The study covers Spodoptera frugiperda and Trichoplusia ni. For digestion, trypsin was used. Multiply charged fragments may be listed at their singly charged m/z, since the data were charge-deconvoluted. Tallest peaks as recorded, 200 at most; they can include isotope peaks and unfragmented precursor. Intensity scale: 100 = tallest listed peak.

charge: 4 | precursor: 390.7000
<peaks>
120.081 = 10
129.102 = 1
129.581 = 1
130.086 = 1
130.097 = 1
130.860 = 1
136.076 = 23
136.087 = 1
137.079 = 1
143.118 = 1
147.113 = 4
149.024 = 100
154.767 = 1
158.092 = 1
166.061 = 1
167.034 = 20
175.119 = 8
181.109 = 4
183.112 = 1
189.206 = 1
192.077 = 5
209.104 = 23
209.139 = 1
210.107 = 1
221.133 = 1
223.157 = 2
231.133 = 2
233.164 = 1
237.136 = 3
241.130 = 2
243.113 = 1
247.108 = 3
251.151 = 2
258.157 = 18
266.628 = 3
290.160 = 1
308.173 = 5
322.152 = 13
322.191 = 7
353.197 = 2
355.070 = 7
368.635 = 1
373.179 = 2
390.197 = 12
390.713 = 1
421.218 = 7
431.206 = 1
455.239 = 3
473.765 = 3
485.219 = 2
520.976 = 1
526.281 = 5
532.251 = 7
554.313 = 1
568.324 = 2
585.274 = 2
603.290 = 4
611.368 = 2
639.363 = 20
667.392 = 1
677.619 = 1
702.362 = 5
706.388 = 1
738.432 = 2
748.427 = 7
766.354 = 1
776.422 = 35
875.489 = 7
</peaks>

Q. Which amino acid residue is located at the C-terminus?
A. R, that is, arginine.

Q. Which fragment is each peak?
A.
  175.119 y1+
  322.152 y2+
  485.219 y3+
  243.113 y3++
  209.104 b2+
  322.191 b3+
  526.281 b5+
  639.363 b6+
  776.422 b7+
  875.489 b8+
  473.765 b9++
  158.092 y1-NH3+
  258.157 y2-CH4SO+
  421.218 y3-CH4SO+
  766.354 y6-H2O+
  181.109 a2+
  611.368 a6+
  748.427 a7+
  209.139 int. HV-CO
  223.157 int. HI-CO
  237.136 int. HV
  251.151 int. HI
  308.173 int. GLH
  455.239 int. HIFG
  120.081 immonium F
  136.076 immonium Y
  137.079 immonium Y M+1
  210.107 b2+ M+1

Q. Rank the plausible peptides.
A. AHIFGLHVAEYM[+15.9949]R - confident